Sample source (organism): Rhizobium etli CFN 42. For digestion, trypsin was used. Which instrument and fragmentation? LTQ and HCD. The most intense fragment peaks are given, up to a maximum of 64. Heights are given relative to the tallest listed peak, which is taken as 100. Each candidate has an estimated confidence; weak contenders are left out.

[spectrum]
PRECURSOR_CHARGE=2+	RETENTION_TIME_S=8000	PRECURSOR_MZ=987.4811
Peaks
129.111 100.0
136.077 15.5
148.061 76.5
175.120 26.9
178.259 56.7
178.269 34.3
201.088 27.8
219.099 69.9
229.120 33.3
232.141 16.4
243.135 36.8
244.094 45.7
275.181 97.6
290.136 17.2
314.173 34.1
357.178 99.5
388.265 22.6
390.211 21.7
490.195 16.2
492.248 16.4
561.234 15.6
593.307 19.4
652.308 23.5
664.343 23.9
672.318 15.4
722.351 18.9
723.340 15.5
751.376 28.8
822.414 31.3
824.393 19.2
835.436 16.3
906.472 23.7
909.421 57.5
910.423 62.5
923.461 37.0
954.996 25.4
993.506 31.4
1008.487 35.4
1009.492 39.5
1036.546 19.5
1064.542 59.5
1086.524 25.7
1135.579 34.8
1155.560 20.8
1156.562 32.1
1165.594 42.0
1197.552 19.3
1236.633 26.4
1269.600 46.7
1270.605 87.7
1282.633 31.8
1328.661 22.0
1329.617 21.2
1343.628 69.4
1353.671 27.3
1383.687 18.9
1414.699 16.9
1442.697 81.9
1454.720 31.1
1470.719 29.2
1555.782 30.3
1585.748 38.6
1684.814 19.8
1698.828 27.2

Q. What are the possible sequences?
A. IDQYTASALDHGAVLEAAE
Estimated confidence: 99%
Lower-ranked matches: none

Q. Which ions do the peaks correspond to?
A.
148.061  y1
219.099  y2
290.136  y3
1282.633  y13
1353.671  y14
1454.720  y15
229.120  b2
357.178  b3
1343.628  b13
672.318  b13²⁺
1442.697  b14
1555.782  b15
1684.814  b16
201.088  y2-H2O
1197.552  b11-H2O
1414.699  a14
314.173  internal LEA
136.077  imm(Y)

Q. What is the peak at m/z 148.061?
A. The ion at m/z 148.061 is y1, corresponding to the last residue (E), charge 1+.